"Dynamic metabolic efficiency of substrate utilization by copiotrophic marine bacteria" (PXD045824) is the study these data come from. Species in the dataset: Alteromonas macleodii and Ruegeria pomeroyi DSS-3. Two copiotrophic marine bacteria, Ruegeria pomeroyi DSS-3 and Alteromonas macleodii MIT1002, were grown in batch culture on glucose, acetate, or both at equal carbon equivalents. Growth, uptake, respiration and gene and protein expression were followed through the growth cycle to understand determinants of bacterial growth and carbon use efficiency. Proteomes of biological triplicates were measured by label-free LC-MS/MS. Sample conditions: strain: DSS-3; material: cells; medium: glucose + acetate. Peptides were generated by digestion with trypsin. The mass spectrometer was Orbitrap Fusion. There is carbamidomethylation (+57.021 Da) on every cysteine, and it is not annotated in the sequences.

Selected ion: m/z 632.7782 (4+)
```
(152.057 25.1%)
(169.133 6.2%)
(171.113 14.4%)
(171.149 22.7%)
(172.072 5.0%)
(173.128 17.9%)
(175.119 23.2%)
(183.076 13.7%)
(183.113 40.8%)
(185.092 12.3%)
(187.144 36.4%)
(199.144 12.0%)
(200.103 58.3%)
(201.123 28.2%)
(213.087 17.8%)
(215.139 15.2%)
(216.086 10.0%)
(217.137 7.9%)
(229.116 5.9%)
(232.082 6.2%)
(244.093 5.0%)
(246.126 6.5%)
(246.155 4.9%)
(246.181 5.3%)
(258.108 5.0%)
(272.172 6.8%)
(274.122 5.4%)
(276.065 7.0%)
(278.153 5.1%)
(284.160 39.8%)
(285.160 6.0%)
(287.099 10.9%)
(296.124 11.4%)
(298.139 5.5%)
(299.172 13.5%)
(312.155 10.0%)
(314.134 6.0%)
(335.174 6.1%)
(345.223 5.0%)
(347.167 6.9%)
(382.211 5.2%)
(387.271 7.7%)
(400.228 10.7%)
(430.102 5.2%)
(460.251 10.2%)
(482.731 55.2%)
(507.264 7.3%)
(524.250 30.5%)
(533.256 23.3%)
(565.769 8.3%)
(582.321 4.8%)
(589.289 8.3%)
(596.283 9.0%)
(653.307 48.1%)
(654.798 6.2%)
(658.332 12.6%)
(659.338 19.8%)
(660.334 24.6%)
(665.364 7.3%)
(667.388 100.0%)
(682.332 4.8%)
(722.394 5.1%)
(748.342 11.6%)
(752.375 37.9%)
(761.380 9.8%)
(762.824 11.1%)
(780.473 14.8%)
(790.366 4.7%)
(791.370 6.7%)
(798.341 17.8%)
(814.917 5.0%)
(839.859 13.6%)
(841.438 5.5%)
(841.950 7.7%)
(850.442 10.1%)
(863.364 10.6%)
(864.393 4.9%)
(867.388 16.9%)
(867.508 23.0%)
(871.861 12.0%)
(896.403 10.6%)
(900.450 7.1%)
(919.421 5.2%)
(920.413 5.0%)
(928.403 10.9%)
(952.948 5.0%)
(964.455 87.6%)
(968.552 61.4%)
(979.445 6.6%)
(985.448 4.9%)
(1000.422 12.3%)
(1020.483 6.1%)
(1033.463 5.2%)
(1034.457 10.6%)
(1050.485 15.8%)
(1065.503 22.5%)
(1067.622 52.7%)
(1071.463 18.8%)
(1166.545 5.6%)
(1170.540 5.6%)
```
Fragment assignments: 171.113 -> b2, 175.119 -> y1, 347.167 -> y3, 460.251 -> y4, 748.342 -> y6, 762.824 -> y13^2, 798.341 -> y14^2, 839.859 -> y15-64^2, 863.364 -> y7, 871.861 -> y15^2, 896.403 -> y16-64^2, 928.403 -> y16^2, 1000.422 -> y8, 1071.463 -> y9, 1170.540 -> y10
Candidate: IGNDCLLM[+15.9949]AGCHVAHDCQLGDR - 0.90
Modified residues: oxidation on M8 | Elemental formula: C100H162N34O35S4 | Monoisotopic mass: 2527.0825 Da | Share of listed intensity explained: 12% | Bond coverage: 13 of 21 | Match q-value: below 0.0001 | Protein match: Acyl-[acyl-carrier-protein]--UDP-N-acetylglucosamine O-acyltransferase (lpxA, Q5LSU3) | Residues: 107-128 | Species: Ruegeria pomeroyi | Observed mass: 2527.084 Da
Looks chimeric with: VTTPDVGGGFGMK (2+), giving 201.123 -> b2, 278.153 -> y2, 335.174 -> y3, 596.283 -> y6, 653.307 -> y7, 752.375 -> y8, 964.455 -> y10, 1065.503 -> y11, 1166.545 -> y12